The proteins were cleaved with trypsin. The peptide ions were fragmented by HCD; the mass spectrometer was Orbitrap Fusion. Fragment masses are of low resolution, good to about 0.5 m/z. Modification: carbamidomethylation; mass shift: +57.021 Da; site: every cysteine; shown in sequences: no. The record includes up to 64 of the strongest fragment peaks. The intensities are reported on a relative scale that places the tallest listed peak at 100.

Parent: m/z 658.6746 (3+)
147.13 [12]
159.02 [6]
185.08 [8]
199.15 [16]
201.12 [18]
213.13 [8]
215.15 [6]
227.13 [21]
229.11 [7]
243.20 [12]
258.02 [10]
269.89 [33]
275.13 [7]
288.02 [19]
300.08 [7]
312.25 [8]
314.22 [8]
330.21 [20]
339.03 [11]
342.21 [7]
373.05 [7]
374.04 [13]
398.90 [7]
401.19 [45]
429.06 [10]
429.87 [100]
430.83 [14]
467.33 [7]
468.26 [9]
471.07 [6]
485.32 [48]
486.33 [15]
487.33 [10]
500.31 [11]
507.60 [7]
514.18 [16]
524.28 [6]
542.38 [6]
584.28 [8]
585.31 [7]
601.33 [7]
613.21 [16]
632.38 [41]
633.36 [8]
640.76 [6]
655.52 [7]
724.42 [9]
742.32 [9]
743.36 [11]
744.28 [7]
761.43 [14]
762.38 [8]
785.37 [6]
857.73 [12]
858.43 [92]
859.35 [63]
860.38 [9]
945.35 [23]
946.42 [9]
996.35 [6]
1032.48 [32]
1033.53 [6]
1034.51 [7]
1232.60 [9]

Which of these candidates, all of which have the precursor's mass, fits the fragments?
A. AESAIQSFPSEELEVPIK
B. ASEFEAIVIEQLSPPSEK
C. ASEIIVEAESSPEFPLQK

Option C.

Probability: 0.99
Annotation: y1 147.13; b2 159.02; b4^2+ 201.12; y4^2+ 243.20; y2-NH3 or b5^2+ 258.02; y2 275.13; b3 288.02; b4 401.19; y7^2+ 429.87; y4-H2O 467.33; y4-NH3 468.26; y4 485.32; y4 M+1 486.33; b5 514.18; b6 613.21; y5 632.38; y5 M+1 633.36; b7-H2O 724.42; b7 742.32; y6-H2O 743.36; y6 761.43; y6 M+1 762.38; y7 858.43; y7 M+1 859.35; y8 945.35; y8 M+1 946.42; y9 1032.48; y9 M+1 1033.53; y11 1232.60